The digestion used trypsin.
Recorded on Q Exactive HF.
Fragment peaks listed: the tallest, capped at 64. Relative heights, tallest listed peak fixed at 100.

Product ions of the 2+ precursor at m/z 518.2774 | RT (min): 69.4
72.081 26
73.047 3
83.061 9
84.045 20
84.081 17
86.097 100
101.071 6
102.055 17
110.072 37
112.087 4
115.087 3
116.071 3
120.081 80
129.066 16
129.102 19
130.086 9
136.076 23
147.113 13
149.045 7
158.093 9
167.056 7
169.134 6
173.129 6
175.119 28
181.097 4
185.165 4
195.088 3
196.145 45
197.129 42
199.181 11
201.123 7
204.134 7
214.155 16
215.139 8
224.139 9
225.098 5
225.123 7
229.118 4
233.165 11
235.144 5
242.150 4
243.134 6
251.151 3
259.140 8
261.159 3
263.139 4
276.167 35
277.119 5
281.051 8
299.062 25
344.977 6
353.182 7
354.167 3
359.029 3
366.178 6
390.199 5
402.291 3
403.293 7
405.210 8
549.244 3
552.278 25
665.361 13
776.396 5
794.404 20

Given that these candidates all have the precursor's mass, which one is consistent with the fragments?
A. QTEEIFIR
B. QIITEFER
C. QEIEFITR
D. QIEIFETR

Candidate D. The b and y ions that match come to 1 for A, 3 for B, 3 for C and 7 for D.

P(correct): 99%
Ions assigned:
m/z 84.045: immonium E-H2O
m/z 86.097: immonium L/I
m/z 101.071: a_1
m/z 102.055: immonium E
m/z 112.087: immonium R-NH3
m/z 120.081: immonium F
m/z 158.093: y_1-NH3
m/z 175.119: y_1
m/z 214.155: a_2
m/z 215.139: internal IE-CO
m/z 224.139: b_2-H2O
m/z 225.123: b_2-NH3
m/z 233.165: internal IF-CO
m/z 242.150: b_2
m/z 243.134: internal IE
m/z 259.140: y_2-NH3
m/z 261.159: internal IF
m/z 276.167: y_2
m/z 277.119: internal FE
m/z 353.182: b_3-H2O
m/z 354.167: b_3-NH3
m/z 405.210: y_3
m/z 552.278: y_4
m/z 665.361: y_5
m/z 776.396: y_6-H2O
m/z 794.404: y_6